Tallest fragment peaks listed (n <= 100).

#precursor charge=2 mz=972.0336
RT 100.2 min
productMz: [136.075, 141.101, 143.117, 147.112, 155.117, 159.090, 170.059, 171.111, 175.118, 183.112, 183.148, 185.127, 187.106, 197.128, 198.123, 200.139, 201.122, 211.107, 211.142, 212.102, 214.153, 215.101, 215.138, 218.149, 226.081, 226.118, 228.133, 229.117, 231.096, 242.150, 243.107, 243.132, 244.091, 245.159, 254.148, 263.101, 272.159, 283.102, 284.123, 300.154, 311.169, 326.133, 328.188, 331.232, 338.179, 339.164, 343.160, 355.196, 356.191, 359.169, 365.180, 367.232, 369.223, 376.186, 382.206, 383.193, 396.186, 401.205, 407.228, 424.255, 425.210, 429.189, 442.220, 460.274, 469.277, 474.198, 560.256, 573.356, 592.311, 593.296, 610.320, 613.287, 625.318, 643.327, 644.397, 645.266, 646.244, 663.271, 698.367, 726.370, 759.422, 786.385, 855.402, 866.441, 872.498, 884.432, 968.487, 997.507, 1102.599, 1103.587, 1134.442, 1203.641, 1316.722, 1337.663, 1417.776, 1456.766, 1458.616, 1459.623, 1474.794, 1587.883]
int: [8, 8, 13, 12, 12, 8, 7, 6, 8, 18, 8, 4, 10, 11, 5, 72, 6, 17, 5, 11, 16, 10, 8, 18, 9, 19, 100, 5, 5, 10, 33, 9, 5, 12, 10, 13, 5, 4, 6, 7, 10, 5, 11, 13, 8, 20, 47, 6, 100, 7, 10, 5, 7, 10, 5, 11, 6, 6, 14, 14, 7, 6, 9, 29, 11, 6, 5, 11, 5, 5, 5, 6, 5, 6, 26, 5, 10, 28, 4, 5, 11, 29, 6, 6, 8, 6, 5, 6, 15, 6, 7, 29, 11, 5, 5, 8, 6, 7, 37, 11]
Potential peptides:
1. LNQIGTLTETLDAIELAK: very strong, 99%
Modified residues: none
Elemental formula: C85H147N21O30
From protein: Enolase (eno, A0A0K2GFS9)
Precursor neutral mass: 1942.053 Da
Stretches of unproven order: L1-N2, E9-T10
Peaks accounted for: {"147.112": "y1", "218.149": "y2", "331.232": "y3", "460.274": "y4", "573.356": "y5", "644.397": "y6", "759.422": "y7", "872.498": "y8", "1102.599": "y10", "1203.641": "y11", "1316.722": "y12", "1417.776": "y13", "1474.794": "y14", "1587.883": "y15", "228.133": "b2", "356.191": "b3", "469.277": "b4", "201.122": "y2-NH3", "211.107": "b2-NH3", "338.179": "b3-H2O", "339.164": "b3-NH3", "610.320": "b6-NH3", "200.139": "a2", "143.117": "internal-IG-CO", "171.111": "internal-IG", "185.127": "internal-AI", "197.128": "internal-TL-H2O", "214.153": "internal-QI-CO", "215.138": "internal-TL", "229.117": "internal-LD", "231.096": "internal-TE", "242.150": "internal-QI", "243.107": "internal-NQ", "243.132": "internal-IE", "254.148": "internal-IGT-H2O", "272.159": "internal-IGT", "300.154": "internal-LDA"}

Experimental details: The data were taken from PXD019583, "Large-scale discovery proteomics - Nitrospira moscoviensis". Species: Nitrospira moscoviensis. Sample details: run type: fraction series; strain: M-1; genome: NZ_CP011801.1; material: cells; medium: NOB mineral salts medium with nitrite; setting: membrane bioreactor, steady state; extract: soluble protein fraction, high pH reversed-phase fractionated; fraction: high pH fraction 6. Peptides were produced with trypsin as the protease. Instrument for these spectra: Q Exactive.